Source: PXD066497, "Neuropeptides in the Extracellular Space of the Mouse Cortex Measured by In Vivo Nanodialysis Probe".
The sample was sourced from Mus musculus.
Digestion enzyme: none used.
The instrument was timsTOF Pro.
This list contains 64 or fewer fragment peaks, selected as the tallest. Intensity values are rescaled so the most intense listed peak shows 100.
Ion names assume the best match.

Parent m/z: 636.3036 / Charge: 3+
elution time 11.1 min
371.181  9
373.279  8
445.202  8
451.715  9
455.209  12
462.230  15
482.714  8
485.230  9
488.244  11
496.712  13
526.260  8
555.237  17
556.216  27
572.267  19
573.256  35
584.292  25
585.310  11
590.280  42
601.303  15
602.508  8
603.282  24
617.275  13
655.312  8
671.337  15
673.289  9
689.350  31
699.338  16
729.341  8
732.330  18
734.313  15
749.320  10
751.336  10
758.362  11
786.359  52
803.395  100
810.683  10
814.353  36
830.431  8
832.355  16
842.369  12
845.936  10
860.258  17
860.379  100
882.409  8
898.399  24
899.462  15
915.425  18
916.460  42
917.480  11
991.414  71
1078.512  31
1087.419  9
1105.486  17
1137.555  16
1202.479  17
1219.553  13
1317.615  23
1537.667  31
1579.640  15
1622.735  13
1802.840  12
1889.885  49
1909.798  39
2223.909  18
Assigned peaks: y4 462.230, y5 +Q 590.280, y6 +V 689.350, y7 +N 803.395, b4 488.244, b5 +D 603.282, b6 +E 732.330, b7 +Q 860.379, b8 +M 991.414, b11 +LNV 1317.615, y4-NH3 445.202, y5-H2O 572.267, y5-NH3 573.256, y6-H2O 671.337, y7-NH3 786.359, y8-NH3 899.462, y13-NH3++ 751.336, b3-H2O 371.181, b7-H2O 842.369
Rank 1: MKEVDEQMLNVQNKNS (high)
Mods: none
Formula: C77H131N23O29S2
Monoisotopic mass: 1905.8924 Da
Mass error: -1.8 ppm
Share of listed intensity explained: 45%
Bonds covered: 9 of 15